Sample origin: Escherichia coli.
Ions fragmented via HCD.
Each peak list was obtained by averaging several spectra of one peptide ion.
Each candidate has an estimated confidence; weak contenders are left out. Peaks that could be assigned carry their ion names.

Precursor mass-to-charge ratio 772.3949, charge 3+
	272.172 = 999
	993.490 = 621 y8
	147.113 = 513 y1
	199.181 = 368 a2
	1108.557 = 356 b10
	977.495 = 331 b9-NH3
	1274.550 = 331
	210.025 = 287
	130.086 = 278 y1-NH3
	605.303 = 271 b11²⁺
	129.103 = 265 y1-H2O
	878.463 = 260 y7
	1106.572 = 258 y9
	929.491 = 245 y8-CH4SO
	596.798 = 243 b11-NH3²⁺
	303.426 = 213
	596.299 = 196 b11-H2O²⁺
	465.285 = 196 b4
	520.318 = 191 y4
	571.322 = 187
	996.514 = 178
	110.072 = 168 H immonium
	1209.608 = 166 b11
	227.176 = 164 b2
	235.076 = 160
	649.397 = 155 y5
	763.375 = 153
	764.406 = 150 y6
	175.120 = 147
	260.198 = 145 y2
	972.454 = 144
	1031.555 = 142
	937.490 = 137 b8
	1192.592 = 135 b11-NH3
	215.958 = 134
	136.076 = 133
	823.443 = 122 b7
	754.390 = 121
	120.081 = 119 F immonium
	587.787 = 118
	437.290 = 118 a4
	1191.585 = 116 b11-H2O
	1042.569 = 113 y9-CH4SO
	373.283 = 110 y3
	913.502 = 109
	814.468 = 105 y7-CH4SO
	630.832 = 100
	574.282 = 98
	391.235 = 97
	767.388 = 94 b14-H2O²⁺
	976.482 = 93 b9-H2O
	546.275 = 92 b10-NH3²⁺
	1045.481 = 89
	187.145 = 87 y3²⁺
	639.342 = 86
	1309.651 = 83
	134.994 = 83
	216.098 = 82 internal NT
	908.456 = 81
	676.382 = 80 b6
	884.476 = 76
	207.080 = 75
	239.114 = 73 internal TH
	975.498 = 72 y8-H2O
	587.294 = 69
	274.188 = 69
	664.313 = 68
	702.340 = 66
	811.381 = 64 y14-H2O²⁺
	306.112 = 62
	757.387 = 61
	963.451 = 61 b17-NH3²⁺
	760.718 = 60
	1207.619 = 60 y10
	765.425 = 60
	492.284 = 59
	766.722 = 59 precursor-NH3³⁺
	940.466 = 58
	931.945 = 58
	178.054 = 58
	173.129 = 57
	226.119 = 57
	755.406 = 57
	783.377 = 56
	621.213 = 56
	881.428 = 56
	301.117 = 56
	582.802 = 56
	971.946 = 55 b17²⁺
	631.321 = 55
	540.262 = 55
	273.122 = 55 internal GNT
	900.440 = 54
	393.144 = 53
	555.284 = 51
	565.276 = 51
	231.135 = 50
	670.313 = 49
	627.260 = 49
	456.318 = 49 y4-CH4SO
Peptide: IITHPNFNGNTLDNDI[+15.9949]M[+15.9949]LIK
Estimated confidence: almost certain
Elemental formula: C101H163N27O33S
Backbone bonds with an ion: 15 of 19